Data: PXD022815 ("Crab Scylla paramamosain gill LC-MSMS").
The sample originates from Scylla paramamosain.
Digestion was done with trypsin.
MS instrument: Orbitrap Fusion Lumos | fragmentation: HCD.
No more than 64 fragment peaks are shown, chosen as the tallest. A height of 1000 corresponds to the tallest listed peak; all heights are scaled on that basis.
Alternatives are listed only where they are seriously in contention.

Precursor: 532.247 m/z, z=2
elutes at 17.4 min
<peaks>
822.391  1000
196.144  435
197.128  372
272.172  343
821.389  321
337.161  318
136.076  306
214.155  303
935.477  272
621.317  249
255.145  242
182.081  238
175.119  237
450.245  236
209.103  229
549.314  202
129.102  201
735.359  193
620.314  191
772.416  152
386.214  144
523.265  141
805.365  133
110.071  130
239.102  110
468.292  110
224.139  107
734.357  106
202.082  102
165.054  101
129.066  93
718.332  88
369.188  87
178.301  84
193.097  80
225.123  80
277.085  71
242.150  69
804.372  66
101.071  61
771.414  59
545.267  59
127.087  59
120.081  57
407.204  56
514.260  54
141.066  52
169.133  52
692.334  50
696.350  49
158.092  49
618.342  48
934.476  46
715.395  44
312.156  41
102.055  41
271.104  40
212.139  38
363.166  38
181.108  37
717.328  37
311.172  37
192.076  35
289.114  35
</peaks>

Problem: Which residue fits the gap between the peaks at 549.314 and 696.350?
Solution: The residue matching the gap of 147.036 is methionine (M) with oxidation, residue mass 147.035.

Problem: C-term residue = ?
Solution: Tyrosine, i.e. Y.

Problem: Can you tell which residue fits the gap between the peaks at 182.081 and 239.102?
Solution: The separation is 57.021, consistent with glycine (G) at residue mass 57.021.

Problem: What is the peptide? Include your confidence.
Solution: AHQLVM[Oxidation]EGY
Reliability: almost certain, 99%

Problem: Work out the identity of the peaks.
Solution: b(3) at 337.161; imm(Y) at 136.076; y(1) at 182.081; b(4) at 450.245; b(2) at 209.103; b(5) at 549.314; imm(H) at 110.071; y(2) at 239.102; imm(Q) at 101.071; b(6) at 696.350; imm(E) at 102.055; a(2) at 181.108

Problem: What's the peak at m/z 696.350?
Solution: The identity of the m/z 696.350 peak is b(6): the first 6 residues (AHQLVM), charge 1+.

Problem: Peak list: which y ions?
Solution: y1 and y2.

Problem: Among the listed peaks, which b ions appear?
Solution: b2, b3, b4, b5 and b6.

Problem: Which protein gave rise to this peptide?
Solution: Serine/threonine-protein phosphatase (O3P69_018560, A0AAW0T596), residues 240 to 248 (not unique: other genes encoding it, 1).